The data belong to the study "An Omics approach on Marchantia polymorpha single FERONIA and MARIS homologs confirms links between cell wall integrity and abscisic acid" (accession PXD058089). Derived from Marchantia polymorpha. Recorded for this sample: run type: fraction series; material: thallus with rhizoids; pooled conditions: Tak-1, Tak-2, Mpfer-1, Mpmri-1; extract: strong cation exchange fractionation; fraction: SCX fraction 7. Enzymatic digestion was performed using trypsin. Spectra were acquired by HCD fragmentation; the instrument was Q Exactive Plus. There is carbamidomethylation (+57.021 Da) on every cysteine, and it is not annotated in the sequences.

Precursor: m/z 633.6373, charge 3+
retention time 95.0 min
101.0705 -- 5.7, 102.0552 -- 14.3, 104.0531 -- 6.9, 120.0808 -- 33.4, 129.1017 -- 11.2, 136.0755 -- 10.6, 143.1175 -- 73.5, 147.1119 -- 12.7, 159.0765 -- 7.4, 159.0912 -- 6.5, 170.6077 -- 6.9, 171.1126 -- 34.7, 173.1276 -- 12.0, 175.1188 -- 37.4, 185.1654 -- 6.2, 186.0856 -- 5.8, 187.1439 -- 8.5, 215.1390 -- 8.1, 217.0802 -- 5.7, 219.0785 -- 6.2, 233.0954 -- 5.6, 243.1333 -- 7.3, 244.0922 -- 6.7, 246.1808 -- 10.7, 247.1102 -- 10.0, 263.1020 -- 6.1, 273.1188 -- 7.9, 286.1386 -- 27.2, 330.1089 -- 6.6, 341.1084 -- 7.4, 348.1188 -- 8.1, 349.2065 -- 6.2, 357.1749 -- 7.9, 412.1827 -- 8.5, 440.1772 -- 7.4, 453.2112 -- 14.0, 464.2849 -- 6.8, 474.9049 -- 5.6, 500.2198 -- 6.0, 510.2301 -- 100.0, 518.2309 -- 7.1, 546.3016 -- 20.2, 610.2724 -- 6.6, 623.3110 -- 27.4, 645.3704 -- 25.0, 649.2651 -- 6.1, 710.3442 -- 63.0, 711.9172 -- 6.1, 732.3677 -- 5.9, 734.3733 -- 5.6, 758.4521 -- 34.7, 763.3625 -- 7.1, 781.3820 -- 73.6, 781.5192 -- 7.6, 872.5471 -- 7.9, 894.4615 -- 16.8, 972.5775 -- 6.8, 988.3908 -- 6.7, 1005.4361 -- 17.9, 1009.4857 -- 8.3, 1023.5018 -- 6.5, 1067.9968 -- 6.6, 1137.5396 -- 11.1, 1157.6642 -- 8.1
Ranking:
  AVDMTMLNELASIGYDR	99%
PTMs: none
Mass error: -0.7 ppm
Matched intensity: 64%
Backbone bonds with an ion: 13 of 16
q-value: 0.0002
Order not shown by the fragments: A1-V2, M4-T5, Y15-D16
Peak annotations: 102.0552 Imm-E; 104.0531 Imm-M; 136.0755 Imm-Y; 143.1175 a2; 159.0765 int. AS; 171.1126 b2; 175.1188 y1; 215.1390 int. EL-CO; 233.0954 int. MT; 243.1333 int. EL; 244.0922 int. NE; 273.1188 y2-NH3; 286.1386 b3; 330.1089 int. DMT-H2O; 348.1188 int. DMT; 357.1749 int. LNE; 453.2112 y3; 500.2198 b5-H2O; 510.2301 y4; 518.2309 b5; 623.3110 y5; 649.2651 b6; 710.3442 y6; 763.3625 y7-H2O; 781.3820 y7; 894.4615 y8; 1005.4361 b9; 1023.5018 y9; 1137.5396 y10